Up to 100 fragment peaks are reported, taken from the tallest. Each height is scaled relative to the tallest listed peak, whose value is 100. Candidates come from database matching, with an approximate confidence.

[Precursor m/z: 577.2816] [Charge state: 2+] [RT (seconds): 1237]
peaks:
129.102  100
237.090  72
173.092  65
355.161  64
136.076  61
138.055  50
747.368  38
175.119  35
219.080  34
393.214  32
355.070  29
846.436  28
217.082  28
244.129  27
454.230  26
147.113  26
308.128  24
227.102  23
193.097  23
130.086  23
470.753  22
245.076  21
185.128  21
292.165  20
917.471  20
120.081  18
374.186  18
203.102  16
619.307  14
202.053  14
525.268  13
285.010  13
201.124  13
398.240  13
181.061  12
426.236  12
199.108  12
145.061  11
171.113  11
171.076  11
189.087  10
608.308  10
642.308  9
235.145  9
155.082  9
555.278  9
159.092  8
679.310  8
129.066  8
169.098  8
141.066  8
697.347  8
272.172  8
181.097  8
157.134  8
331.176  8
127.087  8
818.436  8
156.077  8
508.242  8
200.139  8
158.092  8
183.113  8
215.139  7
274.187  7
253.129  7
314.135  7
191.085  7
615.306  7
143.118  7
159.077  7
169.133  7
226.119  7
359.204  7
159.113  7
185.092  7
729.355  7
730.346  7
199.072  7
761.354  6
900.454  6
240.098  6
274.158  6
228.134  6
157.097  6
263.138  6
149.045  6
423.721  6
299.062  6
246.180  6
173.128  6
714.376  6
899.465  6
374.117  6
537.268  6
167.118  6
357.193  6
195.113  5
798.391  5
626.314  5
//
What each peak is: 237.090 -> y2, 308.128 -> y3, 761.354 -> y7, 292.165 -> b2, 393.214 -> b3, 619.307 -> b5, 747.368 -> b6, 374.186 -> b6++, 846.436 -> b7, 423.721 -> b7++, 917.471 -> b8, 173.092 -> y2-CH4SO, 219.080 -> y2-H2O, 244.129 -> y3-CH4SO, 697.347 -> y7-CH4SO, 274.158 -> b2-H2O, 729.355 -> b6-H2O, 730.346 -> b6-NH3, 899.465 -> b8-H2O, 900.454 -> b8-NH3, 818.436 -> a7, 355.161 -> internal-PEQ, 454.230 -> internal-PEQV, 525.268 -> internal-PEQVA, 136.076 -> immonium Y
What it could be:
1) KYTPEQVAM[Oxidation]A: confident
Mods: oxidation on M9
Molecular formula: C50H80N12O17S
Monoisotopic mass: 1152.5485 Da
Error: +0.1 ppm
Share of listed intensity explained: 40%
Bond coverage: 6 of 9
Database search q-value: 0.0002
From protein: Fructose-bisphosphate aldolase B (Aldob, Q91Y97)
Residues: 243-252
Neutral mass: 1152.549 Da
Order not fixed by the main ion series: K1-Y2, P4-E5, M9-A10

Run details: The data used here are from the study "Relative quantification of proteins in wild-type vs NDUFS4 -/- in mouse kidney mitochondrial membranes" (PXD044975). In terms of species, the sample is from Mus musculus. Sample details: material: kidney mitochondrial membranes; genotype: wild type; health: healthy; time: age 4-5 weeks. Peptides were produced with trypsin as the protease. Instrument: Q Exactive HF (fragmentation by HCD).